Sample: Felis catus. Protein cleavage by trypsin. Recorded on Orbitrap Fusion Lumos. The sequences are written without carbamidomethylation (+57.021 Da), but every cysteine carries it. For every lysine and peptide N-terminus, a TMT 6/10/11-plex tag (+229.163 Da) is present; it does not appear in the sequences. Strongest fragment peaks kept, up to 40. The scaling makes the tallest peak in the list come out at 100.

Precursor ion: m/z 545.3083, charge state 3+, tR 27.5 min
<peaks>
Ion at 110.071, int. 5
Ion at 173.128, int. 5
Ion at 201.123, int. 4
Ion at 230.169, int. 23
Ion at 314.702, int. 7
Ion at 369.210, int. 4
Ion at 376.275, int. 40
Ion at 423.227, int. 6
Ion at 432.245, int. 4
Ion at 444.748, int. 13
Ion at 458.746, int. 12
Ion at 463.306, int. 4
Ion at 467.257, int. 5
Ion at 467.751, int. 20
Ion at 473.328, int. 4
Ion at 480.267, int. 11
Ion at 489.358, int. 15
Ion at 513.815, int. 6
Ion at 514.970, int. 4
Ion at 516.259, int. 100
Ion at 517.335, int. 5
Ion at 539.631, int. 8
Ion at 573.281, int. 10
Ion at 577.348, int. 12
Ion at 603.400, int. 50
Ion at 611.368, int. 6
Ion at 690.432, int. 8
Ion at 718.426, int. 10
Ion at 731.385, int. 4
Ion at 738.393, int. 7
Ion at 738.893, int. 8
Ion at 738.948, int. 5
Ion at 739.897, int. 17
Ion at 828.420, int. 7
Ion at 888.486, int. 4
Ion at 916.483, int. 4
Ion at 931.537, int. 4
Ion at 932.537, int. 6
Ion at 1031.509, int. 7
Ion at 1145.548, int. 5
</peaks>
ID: RLECGAN(deam)NIK
Probability: 99%
Close rivals: -
Modified residues: deamidation on N7
Mass error: +0.5 ppm
Matched intensity: 66%
Bond coverage: 6 of 9
Observed mass: 1632.903 Da
Annotated peaks: tag ion at 230.169 | b3++ at 314.702 | y1 at 376.275 | b5++ at 423.227 | b6++ at 458.746 | y2 at 489.358 | b7++ at 516.259 | prec-NH3+++ at 539.631 | b8++ at 573.281 | y3 at 603.400 | b3-NH3 at 611.368 | y4 at 718.426 | b5-NH3 at 828.420 | a6 at 888.486 | b6 at 916.483 | b7 at 1031.509 | b8 at 1145.548